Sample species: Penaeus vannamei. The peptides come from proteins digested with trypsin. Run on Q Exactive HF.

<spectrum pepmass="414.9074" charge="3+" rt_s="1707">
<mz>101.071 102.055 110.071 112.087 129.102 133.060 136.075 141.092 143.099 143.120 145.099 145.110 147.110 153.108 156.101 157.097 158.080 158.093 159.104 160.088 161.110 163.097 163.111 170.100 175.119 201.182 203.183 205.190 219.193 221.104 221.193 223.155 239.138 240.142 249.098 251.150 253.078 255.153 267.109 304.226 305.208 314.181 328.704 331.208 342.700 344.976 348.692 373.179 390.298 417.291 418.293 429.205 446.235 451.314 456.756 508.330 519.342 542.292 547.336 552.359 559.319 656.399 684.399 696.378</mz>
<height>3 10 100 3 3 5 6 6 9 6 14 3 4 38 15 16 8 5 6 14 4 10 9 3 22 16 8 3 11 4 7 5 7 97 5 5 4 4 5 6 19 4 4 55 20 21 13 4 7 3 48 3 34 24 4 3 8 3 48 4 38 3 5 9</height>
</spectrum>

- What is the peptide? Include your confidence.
  [+304.2054]-LEHLDGVR (prob. 0.99)

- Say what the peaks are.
  E immonium	102.055
H immonium	110.071
R-NH3 immonium	112.087
internal-GV-CO	129.102
internal-GV	157.097
y1-NH3	158.093
y1	175.119
internal-HL-CO	223.155
internal-EH-H2O	249.098
internal-HL	251.150
internal-EH	267.109
y3-NH3	314.181
y3	331.208
b3(2+)	342.700
y6(2+)	348.692
a1	390.298
b1	418.293
y4-NH3	429.205
y4	446.235
b5(2+)	456.756
a2	519.342
y5-NH3	542.292
b2	547.336
y5	559.319
a3	656.399
b3	684.399
y6	696.378

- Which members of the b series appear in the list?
  b1, b2, b3 and b5.

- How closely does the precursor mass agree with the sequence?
  Compared with the calculated m/z (414.9084), the error amounts to -2.5 ppm.

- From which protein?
  Peptidase M28 domain-containing protein (C7M84_012067, A0A423SZY3), residues 30 to 37.